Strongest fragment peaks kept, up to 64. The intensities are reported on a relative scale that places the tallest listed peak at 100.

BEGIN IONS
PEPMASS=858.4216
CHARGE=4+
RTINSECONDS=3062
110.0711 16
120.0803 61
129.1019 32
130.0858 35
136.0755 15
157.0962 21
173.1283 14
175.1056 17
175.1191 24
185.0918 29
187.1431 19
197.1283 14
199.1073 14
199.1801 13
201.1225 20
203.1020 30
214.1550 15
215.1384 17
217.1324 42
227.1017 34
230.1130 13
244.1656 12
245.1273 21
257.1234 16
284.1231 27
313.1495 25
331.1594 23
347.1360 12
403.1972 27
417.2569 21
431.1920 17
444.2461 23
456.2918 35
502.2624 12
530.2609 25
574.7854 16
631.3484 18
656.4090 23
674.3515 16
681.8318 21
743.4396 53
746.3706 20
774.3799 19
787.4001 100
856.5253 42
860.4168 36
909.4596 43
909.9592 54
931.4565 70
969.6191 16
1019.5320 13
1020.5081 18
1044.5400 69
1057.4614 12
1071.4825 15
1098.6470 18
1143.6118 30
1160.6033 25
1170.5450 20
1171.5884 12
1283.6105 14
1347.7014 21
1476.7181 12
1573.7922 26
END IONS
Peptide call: TTQLIEM[Oxidation]LHADMNVPFPEGFVIANDVDNKR, 50% / TTQLIEMLHADM[Oxidation]NVPFPEGFVIANDVDNKR, 50%
Source protein: RNA cytosine C(5)-methyltransferase NSUN2 (NSUN2, Q08J23) | Taxon: Homo sapiens | Neutral mass: 3429.657 Da
Fragment matches under the best match: y14²⁺ (787.4001), y8 (931.4565), y9 (1044.5400), immonium F (120.0803), y16²⁺ M+1 (909.9592), y16²⁺ (909.4596), internal-PF-CO (217.1324), y7 (860.4168), internal-PE (227.1017), y10 (1143.6118), b2 (203.1020), b2-H2O (185.0918), internal-PEG (284.1231), y14 (1573.7922), b3-H2O (313.1495), internal-PEGFV (530.2609), y1 (175.1191), b3 (331.1594), b4 (444.2461), internal-PF (245.1273), y3 (417.2569), y12 (1347.7014), y6 (746.3706), y5 (631.3484), internal-FPEG (431.1920), a2 (175.1056), y12²⁺ (674.3515), immonium H (110.0711), internal-PE-CO (199.1073), internal-VP (197.1283), internal-TQ (230.1130), y13 (1476.7181)

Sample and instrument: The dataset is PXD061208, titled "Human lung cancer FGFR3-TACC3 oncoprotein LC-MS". Sample origin: Homo sapiens. RIPA lysis, anti-FLAG M2 bead immunoprecipitation, FASP trypsin digestion; nanoLC (C18, 60 min gradient) on Orbitrap Exploris 480 with FAIMS (-40/-60 V), DDA HCD, label-free. Sample details: strain: A549; material: cell lysate immunoprecipitate; genotype: FGFR3 overexpression; extract: anti-FLAG immunoprecipitation. Digestion was done with trypsin. Data were collected with HCD fragmentation on Orbitrap Exploris 480.